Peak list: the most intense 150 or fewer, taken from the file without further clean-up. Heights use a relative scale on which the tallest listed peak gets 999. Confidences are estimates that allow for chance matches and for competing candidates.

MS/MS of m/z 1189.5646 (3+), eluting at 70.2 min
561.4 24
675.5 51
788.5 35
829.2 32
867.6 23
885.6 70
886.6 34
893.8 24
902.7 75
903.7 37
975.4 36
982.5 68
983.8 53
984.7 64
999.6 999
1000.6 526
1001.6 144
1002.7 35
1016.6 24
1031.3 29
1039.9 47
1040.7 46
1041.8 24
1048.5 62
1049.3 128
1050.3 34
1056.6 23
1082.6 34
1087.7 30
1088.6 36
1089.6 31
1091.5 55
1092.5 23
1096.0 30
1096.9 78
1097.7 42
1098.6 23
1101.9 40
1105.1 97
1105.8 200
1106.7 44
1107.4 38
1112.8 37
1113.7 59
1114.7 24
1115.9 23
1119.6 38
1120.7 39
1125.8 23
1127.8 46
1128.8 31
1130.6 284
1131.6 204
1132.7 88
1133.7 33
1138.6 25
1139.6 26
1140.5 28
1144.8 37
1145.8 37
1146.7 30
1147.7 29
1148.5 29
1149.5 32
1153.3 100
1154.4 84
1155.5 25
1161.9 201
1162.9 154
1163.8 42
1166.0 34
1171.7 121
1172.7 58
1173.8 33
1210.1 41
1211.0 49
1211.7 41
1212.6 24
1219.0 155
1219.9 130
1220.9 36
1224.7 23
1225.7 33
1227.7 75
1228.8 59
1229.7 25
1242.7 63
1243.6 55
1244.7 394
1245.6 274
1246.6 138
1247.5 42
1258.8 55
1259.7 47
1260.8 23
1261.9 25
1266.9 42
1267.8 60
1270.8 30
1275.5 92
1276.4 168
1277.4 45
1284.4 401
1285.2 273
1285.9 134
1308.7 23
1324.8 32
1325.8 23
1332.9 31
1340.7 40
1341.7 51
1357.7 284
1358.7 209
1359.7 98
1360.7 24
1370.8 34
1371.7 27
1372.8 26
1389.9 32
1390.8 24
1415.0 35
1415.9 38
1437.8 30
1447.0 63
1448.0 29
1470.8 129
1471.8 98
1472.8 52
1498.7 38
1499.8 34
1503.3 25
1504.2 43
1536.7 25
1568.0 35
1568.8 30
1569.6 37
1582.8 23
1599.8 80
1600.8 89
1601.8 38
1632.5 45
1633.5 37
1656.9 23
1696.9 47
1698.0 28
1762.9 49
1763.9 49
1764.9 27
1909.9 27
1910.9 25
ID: ADAQQNKFNKDQQ(-nh3)SAFYEILNMPNLNEEQR
Certainty: 35%
Other contenders: ADAQQNKFNKDQ(-nh3)QSAFYEILNMPNLNEEQR 30%; something unlisted 35%
Observed mass: 3565.672 Da
Peak labels, assuming the first:
- 561.4: y_4
- 675.5: y_5
- 788.5: y_6
- 999.6: y_8
- 1000.6: y_8+i
- 1049.3: b_18(2+)
- 1105.8: b_19(2+)
- 1130.6: y_9
- 1131.6: y_9+i
- 1153.3: b_20-18(2+)
- 1161.9: b_20(2+)
- 1211.7: y_20(2+)
- 1219.0: b_21(2+)
- 1244.7: y_10
- 1245.6: y_10+i
- 1275.5: y_21(2+) or b_22-18(2+)
- 1284.4: b_22(2+)
- 1357.7: y_11
- 1358.7: y_11+i
- 1370.8: b_12-18
- 1470.8: y_12
- 1599.8: y_13
- 1600.8: y_13+i
- 1762.9: y_14
- 1763.9: y_14+i

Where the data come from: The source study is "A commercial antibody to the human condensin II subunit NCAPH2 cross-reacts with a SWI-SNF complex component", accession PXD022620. Sample species: Homo sapiens. Sample details: extract: on-bead tryptic digest of immunoprecipitate; method: Orbitrap Fusion Lumos, 50 cm C18 column. The peptides come from proteins digested with trypsin. Fragmentation used: CID. MS2 resolution: low (0.5 m/z tolerance).